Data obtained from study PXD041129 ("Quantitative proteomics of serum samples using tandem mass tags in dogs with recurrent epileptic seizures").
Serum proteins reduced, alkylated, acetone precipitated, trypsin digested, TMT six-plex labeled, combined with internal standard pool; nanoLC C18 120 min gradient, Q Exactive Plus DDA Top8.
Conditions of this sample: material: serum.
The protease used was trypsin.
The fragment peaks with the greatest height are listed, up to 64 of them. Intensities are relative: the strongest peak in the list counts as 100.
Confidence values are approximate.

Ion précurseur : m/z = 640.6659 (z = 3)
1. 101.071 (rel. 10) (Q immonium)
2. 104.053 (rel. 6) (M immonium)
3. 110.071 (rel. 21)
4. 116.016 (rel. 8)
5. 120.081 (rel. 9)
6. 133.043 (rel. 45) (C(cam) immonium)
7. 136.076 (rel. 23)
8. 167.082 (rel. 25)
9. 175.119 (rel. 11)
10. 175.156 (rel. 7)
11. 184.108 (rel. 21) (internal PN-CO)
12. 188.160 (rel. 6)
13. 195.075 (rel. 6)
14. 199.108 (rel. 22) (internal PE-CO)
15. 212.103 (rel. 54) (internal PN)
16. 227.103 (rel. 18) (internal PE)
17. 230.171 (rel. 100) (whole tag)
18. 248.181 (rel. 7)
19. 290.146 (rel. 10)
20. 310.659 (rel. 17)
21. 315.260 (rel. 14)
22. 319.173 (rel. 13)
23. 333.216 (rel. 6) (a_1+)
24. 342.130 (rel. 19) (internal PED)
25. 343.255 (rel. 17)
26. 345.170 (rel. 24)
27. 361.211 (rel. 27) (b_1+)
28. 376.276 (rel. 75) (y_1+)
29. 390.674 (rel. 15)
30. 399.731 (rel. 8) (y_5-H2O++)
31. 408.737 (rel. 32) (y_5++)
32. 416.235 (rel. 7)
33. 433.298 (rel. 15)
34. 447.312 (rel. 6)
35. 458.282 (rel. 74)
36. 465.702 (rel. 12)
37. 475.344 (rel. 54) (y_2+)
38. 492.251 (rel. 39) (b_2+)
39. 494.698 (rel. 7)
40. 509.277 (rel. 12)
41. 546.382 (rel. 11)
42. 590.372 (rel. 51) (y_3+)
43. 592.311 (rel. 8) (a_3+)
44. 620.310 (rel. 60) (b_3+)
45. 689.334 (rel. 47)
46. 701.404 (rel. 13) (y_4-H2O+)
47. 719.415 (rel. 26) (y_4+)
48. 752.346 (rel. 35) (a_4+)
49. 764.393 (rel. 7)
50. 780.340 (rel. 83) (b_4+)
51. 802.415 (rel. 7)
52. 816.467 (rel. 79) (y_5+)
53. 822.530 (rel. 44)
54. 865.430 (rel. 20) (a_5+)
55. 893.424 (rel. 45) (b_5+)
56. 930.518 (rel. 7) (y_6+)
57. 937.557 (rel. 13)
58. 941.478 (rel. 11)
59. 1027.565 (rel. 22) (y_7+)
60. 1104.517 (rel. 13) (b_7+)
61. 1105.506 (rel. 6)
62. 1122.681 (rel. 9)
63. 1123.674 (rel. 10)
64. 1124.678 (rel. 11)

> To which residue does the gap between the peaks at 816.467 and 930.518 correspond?
The peaks are 114.051 apart, matching asparagine (N) with residue mass 114.043.

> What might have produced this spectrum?
1. [TMT6plex]-MMQC[Carbamidomethyl]LPNPEDVK[TMT6plex] | 0.99

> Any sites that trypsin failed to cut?
There are none.

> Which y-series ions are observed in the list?
y1, y2, y3, y4, y5, y6 and y7.

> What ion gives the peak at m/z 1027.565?
The peak at m/z 1027.565 is assigned to y_7+, which represents the last 7 residues (PNPEDVK), charge 1+.

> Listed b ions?
b1, b2, b3, b4, b5 and b7.